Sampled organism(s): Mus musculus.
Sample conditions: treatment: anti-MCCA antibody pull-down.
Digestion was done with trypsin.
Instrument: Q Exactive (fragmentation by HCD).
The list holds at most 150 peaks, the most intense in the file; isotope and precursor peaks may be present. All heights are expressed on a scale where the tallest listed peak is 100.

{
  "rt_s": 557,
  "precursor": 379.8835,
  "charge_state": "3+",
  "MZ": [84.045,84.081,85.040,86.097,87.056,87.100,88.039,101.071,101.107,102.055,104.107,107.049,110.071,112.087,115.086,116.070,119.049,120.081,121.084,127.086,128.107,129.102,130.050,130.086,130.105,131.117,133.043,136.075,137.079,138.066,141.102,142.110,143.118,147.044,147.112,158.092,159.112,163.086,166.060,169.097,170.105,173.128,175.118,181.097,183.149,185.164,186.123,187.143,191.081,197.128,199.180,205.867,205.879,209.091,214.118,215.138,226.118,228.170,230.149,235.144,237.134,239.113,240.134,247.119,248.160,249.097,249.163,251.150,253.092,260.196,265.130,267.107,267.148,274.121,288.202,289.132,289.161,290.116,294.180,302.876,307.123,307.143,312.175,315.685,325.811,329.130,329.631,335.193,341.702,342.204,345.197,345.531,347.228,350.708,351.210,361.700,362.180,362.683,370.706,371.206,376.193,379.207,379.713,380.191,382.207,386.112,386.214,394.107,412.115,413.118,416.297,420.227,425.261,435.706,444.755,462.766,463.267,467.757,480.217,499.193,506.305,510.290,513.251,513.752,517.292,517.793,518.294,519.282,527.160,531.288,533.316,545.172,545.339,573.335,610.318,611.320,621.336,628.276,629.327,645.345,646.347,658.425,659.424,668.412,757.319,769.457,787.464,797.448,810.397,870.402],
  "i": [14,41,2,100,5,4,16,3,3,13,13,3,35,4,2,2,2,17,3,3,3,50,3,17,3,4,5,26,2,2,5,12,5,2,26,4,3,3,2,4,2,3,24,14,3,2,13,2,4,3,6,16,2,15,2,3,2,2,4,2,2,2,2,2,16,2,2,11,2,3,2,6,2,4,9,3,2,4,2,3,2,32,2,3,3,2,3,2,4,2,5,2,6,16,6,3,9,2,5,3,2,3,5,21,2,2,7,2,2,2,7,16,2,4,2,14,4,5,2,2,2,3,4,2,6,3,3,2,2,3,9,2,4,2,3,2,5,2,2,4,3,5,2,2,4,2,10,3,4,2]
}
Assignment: NVHELEKIR, very high, 99%
Calculated mass: 1136.6302 Da | Mass error: -1.3 ppm | Cleavages seen: 7 of 8 | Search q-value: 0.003 | Protein: Myosin-6 (Myh6, Q02566) | Protein's organism: Mus musculus
Peak annotations:
| m/z | ion |
|---|---|
| 86.097 | imm. L/I |
| 84.081 | imm. K-NH3 |
| 110.071 | imm. H |
| 175.118 | y1 |
| 380.191 | internal-HEL |
| 462.766 | y7^2+ |
| 84.045 | imm. E-H2O |
| 102.055 | imm. E |
| 186.123 | a2 |
| 787.464 | y6 |
| 288.202 | y2 |
| 362.180 | internal-HEL-H2O |
| 416.297 | y3 |
| 658.425 | y5 |
| 87.056 | a1 |
| 463.267 | y7^2+ iso1 |
| 545.339 | y4 |
| 158.092 | y1-NH3 |
| 87.100 | imm. L/I iso1 |
| 112.087 | imm. R-NH3 |
| 101.107 | imm. K |
| 214.118 | b2 |
| 659.424 | y5 iso1 |
| 769.457 | y6-H2O |
| 480.217 | b4 |